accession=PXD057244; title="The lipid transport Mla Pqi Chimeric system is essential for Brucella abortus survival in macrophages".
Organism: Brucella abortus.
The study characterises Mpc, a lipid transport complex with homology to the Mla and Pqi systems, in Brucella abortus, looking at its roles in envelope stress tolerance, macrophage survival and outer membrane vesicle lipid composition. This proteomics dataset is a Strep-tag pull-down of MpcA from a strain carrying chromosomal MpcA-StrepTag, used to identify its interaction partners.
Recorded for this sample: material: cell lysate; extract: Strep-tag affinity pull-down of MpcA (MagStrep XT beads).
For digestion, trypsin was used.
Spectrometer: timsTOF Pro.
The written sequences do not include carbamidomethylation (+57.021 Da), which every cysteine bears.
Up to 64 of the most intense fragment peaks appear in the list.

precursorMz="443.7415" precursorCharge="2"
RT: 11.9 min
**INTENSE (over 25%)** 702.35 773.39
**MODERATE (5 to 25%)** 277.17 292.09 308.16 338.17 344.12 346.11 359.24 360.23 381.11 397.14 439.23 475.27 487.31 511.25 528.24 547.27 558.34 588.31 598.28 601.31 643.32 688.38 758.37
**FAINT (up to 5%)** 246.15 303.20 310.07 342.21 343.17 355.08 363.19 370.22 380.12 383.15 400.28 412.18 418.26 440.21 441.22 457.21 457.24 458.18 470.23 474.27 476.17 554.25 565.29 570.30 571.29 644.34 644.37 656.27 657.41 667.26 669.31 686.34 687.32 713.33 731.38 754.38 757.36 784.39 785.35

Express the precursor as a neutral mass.
Using (m/z − 1.00728) × 2, the mass is 885.468 Da.

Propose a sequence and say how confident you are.
IANNDLAR [99%]

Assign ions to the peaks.
- 773.39: y(7)
- 702.35: y(6)
- 588.31: y(5)
- 528.24: b(5)
- 359.24: y(3)
- 246.15: y(2)
- 570.30: y(5)-18
- 457.24: y(4)-17
- 571.29: y(5)-17
- 457.21: internal-NNDL
- 343.17: y(6)-17^2

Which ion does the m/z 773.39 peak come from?
The ion observed at m/z 773.39 is y(7). It represents the last 7 residues (ANNDLAR), charge 1+.

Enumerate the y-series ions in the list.
y2, y3, y5, y6 and y7.

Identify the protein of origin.
Transcriptional regulator, AsnC family (BruAb2_0459, Q578Q2), residues 22 to 29.